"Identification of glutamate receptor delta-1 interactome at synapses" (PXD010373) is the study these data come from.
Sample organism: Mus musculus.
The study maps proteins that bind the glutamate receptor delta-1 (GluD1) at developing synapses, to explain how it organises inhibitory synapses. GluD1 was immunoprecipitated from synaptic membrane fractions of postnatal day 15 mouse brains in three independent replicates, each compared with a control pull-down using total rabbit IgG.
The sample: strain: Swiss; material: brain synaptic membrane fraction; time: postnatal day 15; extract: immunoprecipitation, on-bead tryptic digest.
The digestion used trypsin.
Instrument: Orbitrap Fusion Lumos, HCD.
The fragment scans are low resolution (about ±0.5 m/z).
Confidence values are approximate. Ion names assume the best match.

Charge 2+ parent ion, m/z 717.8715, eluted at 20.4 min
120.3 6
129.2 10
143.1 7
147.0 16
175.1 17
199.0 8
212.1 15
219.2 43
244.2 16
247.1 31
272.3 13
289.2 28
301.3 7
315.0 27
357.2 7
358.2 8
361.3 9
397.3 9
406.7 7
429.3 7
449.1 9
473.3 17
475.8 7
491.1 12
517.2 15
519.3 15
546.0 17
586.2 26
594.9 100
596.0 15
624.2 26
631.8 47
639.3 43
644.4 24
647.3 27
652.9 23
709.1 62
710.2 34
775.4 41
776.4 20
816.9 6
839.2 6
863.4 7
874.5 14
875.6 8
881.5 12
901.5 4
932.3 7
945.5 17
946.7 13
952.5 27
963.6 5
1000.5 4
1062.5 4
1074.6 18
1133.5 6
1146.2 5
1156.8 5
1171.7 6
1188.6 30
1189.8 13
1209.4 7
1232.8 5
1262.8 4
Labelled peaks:
ion	m/z
y1 +R	175.1
y2 +N	289.2
y4 +TE	519.3
y5 +Q	647.3
y6 +K	775.4
y7 +V	874.5
y8 +A	945.5
y9 +E	1074.6
y10 +N	1188.6
y10++	594.9
y11++ +V	644.4
b2 +FV	247.1
b3 +N	361.3
y10-NH3	1171.7
b9-NH3	1000.5
a2	219.2
y8++ or b4-NH3	473.3
precursor-H2O++	709.1
y6 isotope	776.4
y7 isotope	875.6
y10 isotope	1189.8
Candidate peptides: {"FVNEAVKQTENR": "confident"}
Modifications: none
Formula: C61H99N19O21
Theoretical neutral mass: 1433.7263 Da
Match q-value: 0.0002
From protein: Rho guanine nucleotide exchange factor 11 (Arhgef11, Q68FM7)
Residues: 949-960
Protein's organism: Mus musculus
Measured neutral mass: 1433.728 Da